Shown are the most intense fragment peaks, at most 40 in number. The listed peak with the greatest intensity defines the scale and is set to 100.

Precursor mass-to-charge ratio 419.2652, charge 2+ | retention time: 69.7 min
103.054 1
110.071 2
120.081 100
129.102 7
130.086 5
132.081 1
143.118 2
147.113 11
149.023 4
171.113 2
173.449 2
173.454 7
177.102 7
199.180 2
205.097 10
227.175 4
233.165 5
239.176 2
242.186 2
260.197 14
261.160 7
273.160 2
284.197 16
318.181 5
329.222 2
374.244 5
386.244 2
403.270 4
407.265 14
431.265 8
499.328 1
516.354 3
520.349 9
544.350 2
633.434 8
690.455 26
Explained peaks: y1 +K (147.11) | y2 +L (260.20) | y3 +F (407.27) | y4 +L (520.35) | y5 +L (633.43) | y6 +G (690.46) | b2 +FG (205.10) | b3 +L (318.18) | b4 +L (431.27) | y1-H2O (129.10) | y1-NH3 (130.09) | y2-H2O (242.19) | a2 (177.10) | a4 (403.27) | internal GL-CO (143.12) | internal GL (171.11) | internal LL-CO (199.18) | internal LL (227.18) | internal LF-CO (233.17) | internal LF (261.16) | internal GLL (284.20) | internal LLF (374.24) | immonium F (120.08)
Best candidate: FGLLFLK
Confidence: very strong
Mass error: -0.2 ppm
Bond coverage: 6 of 6
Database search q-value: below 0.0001
Species: Sulfurospirillum multivorans
Order not shown by the fragments: none

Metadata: Species listed for the study: Sulfurospirillum multivorans and Sulfurospirillum cavolei NBRC 109482. Experimental condition: material: cells; extract: crude extract, short SDS gel cleanup. Enzyme used for proteolysis: trypsin. Recorded with HCD fragmentation (instrument: Orbitrap Fusion).